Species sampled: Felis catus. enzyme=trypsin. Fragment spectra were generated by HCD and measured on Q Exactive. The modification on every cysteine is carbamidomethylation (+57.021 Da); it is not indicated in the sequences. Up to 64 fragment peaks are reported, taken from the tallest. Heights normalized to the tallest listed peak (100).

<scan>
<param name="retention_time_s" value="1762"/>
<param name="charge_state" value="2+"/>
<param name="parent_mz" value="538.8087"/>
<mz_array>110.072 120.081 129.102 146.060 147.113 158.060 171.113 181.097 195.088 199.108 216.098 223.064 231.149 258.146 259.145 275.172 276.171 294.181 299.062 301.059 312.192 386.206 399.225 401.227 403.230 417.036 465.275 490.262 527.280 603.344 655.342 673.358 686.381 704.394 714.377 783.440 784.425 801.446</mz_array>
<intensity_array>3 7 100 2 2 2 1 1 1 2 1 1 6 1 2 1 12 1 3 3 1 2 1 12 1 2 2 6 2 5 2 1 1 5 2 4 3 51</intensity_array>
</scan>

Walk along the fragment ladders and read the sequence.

The precursor sits at m/z 538.8087 with charge 2+, so the neutral mass is 1075.603 Da.

Series: y; read from: C-terminus; start: water plus a proton (19.018):
y1 147.113: +128.095 = K
y2 275.172: +128.059 = Q
y3 403.230: +128.058 = Q
y4 490.262: +87.032 = S
y5 603.344: +113.082 = L/I
y6 704.394: +101.050 = T
y7 801.446: +97.052 = P
MH+ exceeds the last y ion by 275.16, corresponding to maybe F + K; order not shown

Sequence with mass gaps: [275.16]PTLSQQK. Any L could be I.

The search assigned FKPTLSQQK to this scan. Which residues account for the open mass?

- FK: calculated 275.163, observed 275.16
Its calculated mass is 1075.603 Da, and the precursor gives 1075.603.

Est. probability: 0.99
Peak assignments: imm(F) (120.08) | y1-H2O (129.10) | y1 (147.11) | internal-PT-CO (171.11) | internal-PT-H2O (181.10) | internal-PT (199.11) | internal-SQ (216.10) | y2-NH3 (258.15) | b2-NH3 (259.15) | y2 (275.17) | b2 (276.17) | b5²⁺ (294.18) | internal-PTL (312.19) | y3-NH3 (386.21) | internal-PTLS (399.23) | y7²⁺ (401.23) | y3 (403.23) | y8²⁺ (465.28) | y4 (490.26) | internal-PTLSQ (527.28) | y5 (603.34) | internal-PTLSQQ (655.34) | y6-H2O (686.38) | y6 (704.39) | y7-H2O (783.44) | y7 (801.45)